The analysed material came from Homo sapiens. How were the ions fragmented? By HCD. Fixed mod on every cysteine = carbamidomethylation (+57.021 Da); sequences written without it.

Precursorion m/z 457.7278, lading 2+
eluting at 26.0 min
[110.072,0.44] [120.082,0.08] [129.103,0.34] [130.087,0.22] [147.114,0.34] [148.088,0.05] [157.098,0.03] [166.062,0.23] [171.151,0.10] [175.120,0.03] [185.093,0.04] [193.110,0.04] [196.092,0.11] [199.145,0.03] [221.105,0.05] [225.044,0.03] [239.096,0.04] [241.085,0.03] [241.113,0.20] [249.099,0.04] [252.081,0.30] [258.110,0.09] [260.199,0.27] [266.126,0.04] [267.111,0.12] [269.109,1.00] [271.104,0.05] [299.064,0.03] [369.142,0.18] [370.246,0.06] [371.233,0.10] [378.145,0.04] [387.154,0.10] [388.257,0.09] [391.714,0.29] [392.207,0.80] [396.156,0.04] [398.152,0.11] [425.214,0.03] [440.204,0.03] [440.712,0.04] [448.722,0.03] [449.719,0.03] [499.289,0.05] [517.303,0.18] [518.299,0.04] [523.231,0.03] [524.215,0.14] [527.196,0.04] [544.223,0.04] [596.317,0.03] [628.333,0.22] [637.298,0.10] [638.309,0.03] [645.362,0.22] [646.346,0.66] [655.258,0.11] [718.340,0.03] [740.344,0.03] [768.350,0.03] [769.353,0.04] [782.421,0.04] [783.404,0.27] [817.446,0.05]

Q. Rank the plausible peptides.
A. MHQ(+0.98)EQLK [firm, 99%]

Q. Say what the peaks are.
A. y1 +K 147.11; y2 +L 260.20; y3 +Q 388.26; y4 +E 517.30; y5 +Q(+0.98) 646.35; y6 +H 783.40; y6^2 392.21; b2 +MH 269.11; b3 +Q(+0.98) 398.15; b4 +E 527.20; b5 +Q 655.26; y1-H2O 129.10; y1-NH3 130.09; y3-H2O 370.25; y3-NH3 371.23; y4-H2O 499.29; y5-H2O 628.33; a2 241.11; p-H2O^2 448.72; int(EQ) 258.11; int(HQ(+0.98)) 267.11; int(Q(+0.98)EQ-H2O) 369.14; int(HQ(+0.98)E-H2O) 378.15; int(Q(+0.98)EQ) 387.15; int(HQ(+0.98)E) 396.16; int(HQ(+0.98)EQ) 524.22; immonium H 110.07

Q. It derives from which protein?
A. 3-hydroxyanthranilate 3,4-dioxygenase (HAAO, P46952), residues 27 to 33.

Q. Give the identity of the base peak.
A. The ion b2 accounts for m/z 269.109: the first 2 residues (MH), charge 1+.

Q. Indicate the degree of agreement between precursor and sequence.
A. m/z calculated: 457.7237. Resulting error: +9.1 ppm.